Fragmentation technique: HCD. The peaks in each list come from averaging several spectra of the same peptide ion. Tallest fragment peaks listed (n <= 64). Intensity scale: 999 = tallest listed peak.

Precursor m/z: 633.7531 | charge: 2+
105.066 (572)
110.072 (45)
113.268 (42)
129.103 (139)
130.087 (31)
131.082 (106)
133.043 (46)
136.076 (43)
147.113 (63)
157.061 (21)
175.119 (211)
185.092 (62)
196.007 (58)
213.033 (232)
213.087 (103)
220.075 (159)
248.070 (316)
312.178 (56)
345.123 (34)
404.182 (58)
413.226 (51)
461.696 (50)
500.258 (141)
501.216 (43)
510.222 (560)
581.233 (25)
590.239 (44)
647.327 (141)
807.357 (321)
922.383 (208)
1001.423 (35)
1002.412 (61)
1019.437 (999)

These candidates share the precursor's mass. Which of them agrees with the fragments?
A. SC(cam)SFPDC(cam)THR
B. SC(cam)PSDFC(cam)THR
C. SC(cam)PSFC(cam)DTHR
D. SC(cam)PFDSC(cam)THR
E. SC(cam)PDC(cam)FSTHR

Answer: E
The counts of b and y ions that match are 7 for A, 10 for B, 10 for C, 10 for D and 14 for E.

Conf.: 99%
Ions assigned:
y1: 175.12
y2: 312.18
y3: 413.23
y4: 500.26
y5: 647.33
y6: 807.36
y6++: 404.18
y7: 922.38
y7++: 461.70
y8: 1019.44
y8++: 510.22
y9++: 590.24
b2: 248.07
b3: 345.12
y8-H2O: 1001.42
y8-NH3: 1002.41
y8-H2O++: 501.22
y9-H2O++: 581.23
a2: 220.08
internal PD-CO: 185.09
internal PD: 213.09
imm H: 110.07
imm C(cam): 133.04